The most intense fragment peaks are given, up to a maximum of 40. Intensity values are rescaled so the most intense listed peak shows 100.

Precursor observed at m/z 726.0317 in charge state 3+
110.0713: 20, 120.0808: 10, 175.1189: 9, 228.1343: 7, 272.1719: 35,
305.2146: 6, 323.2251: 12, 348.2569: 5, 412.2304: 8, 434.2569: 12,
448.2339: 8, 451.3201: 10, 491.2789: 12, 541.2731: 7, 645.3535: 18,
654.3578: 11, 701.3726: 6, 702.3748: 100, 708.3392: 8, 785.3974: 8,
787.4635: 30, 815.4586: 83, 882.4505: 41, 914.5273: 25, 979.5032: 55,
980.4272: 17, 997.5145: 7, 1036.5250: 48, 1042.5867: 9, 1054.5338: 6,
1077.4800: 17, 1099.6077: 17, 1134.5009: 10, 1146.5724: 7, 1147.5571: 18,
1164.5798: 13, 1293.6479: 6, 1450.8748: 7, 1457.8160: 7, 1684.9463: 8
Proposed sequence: [TMTpro]-EGPGGIVQGPPMLEAS[Phospho]PR (0.98)
Modified residues: a TMTpro tag on the N-terminus and phosphorylation on S16 | Molecular formula: C85[13C]7H152N23[15N]2O31PS | Intensity explained: 81% | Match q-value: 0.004 | Source protein: CDC42 effector protein (Rho GTPase binding) 4 (Predicted), isoform CRA_a (Cdc42ep4, A0A8I5Y758) | Species: Rattus norvegicus | Measured neutral mass: 2175.073 Da | Residues the ladder does not order: P3-G4, P11-S16
Identified fragments: 175.12 [y1] | 228.13 [internal-VQ] | 272.17 [y2] | 305.21 [tag ion] | 412.23 [y4-H3PO4] | 434.26 [b1] | 491.28 [b2] | 541.27 [y5-H3PO4] | 645.35 [b4] | 654.36 [y6-H3PO4] | 702.37 [b5] | 785.40 [y7-H3PO4] | 787.46 [a6] | 815.46 [b6] | 882.45 [y8-H3PO4] | 914.53 [b7] | 979.50 [y9-H3PO4] | 980.43 [y8] | 1036.53 [y10-H3PO4] | 1042.59 [b8] | 1077.48 [y9] | 1099.61 [b9] | 1134.50 [y10] | 1164.58 [y11-H3PO4]

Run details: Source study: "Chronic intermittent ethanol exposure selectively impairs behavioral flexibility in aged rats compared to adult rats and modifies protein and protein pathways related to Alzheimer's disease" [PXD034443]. Biological source: Rattus norvegicus. Sample details: material: hippocampus; time: aged (70 weeks old at start); tmt mix: ethanol gavage and water gavage rats; fraction: 14. Enzymatic digestion was performed using trypsin. For these measurements the instrument was Q Exactive HF.